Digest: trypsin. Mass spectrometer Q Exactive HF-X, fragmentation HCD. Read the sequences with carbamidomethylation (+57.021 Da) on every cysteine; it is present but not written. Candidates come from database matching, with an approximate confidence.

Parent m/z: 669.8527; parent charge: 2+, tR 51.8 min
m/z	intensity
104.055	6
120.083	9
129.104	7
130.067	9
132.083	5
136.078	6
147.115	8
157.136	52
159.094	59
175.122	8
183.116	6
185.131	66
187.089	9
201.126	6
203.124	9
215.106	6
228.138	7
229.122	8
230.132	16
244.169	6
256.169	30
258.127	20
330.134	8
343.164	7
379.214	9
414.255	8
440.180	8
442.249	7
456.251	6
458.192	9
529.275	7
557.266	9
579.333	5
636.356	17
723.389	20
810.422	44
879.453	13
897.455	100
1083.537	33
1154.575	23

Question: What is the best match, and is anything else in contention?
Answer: {"ALAWSSSGSLGFR": "99%"}

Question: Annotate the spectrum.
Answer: imm F = 120.083; a2 = 157.136; imm W = 159.094; y1 = 175.122; SL-H2O internal = 183.116; b2 = 185.131; SL internal = 201.126; AW-CO internal = 230.132; b3 = 256.169; AW internal = 258.127; y3 = 379.214; a4 = 414.255; b4 = 442.249; y5 = 579.333; y6 = 636.356; y7 = 723.389; y8 = 810.422; y9 = 897.455; y10 = 1083.537; y11 = 1154.575

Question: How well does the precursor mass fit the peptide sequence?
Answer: Against the calculated m/z of 669.8437, the error is +13.5 ppm.